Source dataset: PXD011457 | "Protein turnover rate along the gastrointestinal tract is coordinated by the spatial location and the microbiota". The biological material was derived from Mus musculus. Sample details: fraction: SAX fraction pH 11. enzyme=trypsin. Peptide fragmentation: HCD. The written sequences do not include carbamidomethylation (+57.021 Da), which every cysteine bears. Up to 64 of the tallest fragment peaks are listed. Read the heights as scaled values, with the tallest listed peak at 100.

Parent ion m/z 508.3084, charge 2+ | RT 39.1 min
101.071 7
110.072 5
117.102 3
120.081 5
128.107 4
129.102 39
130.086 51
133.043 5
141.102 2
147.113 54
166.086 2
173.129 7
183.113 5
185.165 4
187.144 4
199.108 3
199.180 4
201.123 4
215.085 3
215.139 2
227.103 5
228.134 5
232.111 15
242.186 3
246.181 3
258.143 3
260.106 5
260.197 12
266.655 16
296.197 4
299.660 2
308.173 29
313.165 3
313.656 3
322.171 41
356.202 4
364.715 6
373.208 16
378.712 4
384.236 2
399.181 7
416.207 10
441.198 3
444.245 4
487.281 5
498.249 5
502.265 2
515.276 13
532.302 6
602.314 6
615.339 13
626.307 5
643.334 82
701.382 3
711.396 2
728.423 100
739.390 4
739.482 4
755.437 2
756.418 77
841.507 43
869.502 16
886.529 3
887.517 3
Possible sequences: {"CVRVQLIK": "high"}
PTMs: only the fixed ones; Molecular formula: C44H82N14O11S; Calculated monoisotopic mass: 1014.6008 Da; Precursor error: +1.4 ppm; Explained intensity: 78%; Protein's organism: Mus musculus
Identified fragments: a6 (728.42), b5 (643.33), b6 (756.42), y1 (147.11), y1-NH3 (130.09), a7 (841.51), b5²⁺ (322.17), y1-H2O (129.10), b7 (869.50), a2 (232.11), b4 (515.28), a5 (615.34), y2 (260.20), b3 (416.21), b3-NH3 (399.18), Imm-Q (101.07), a4 (487.28), a1 (133.04), int. VQ (228.13), b5-NH3 (626.31), b4-NH3 (498.25), b2 (260.11), b6²⁺ (378.71), y6-NH3 (739.48), b6-NH3 (739.39), b4²⁺ (258.14), b5-NH3²⁺ (313.66), b5-H2O²⁺ (313.17), y2-H2O (242.19), int. RVQ (384.24)
Another precursor seems to contribute: VTLVSAAPEK/2 at m/z 507.80, with b2 (201.12), y3 (373.21), y4 (444.25), y6 (602.31), y7 (701.38)